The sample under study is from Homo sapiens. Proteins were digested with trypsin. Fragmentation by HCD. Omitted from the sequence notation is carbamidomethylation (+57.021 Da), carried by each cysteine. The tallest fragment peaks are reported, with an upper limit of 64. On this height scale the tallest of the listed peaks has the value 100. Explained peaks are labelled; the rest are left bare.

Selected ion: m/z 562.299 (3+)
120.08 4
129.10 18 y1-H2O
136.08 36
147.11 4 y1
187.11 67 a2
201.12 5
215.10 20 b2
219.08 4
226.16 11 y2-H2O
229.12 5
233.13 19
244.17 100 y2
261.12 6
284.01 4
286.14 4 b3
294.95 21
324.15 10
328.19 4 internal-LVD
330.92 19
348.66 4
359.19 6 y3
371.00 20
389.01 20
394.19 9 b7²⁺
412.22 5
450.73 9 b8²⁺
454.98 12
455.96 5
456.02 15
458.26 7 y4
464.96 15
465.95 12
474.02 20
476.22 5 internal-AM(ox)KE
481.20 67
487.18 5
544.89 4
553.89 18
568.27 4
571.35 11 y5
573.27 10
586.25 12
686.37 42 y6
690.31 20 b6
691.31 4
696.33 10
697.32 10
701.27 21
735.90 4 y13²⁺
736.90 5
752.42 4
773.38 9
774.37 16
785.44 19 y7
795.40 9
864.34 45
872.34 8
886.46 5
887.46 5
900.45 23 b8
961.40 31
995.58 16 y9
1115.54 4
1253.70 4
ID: DVAM(ox)KEPLVDIVDPK
Est. probability: 0.99
Next best: none
Chemical formula: C74H125N17O25S
Calculated monoisotopic mass: 1683.8753 Da
Intensity explained: 41%
Bond coverage: 11 of 14
From protein: Protein arginine N-methyltransferase 8 (PRMT8, Q9NR22)
Protein positions: 252-266
Neutral mass: 1683.875 Da